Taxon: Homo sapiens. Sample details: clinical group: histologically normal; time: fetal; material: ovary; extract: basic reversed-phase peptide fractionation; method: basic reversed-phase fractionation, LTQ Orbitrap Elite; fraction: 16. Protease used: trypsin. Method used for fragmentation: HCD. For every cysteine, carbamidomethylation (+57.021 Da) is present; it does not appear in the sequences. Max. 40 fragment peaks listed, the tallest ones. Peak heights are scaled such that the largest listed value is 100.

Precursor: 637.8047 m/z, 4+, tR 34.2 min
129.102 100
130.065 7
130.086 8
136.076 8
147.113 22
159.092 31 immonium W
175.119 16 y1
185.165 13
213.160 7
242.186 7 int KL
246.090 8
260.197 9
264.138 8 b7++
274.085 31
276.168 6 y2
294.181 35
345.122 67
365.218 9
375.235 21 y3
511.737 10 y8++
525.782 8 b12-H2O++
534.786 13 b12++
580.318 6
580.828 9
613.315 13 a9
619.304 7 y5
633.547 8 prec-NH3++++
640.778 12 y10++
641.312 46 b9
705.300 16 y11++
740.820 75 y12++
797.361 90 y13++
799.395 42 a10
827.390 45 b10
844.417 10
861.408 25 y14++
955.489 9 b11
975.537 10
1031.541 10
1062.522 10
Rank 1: RGGAGAGGGWKLAEEESCREDVTR
Confidence: 99%
PTMs: only the fixed ones
Precursor error: +0.5 ppm
Intensity explained: 57%
From protein: Golgi apparatus protein 1 (GLG1, Q92896)
Position in protein: 101-124
Precursor neutral mass: 2547.190 Da
Residues whose order the peaks leave open: R1-G7, S17-R19, E20-D21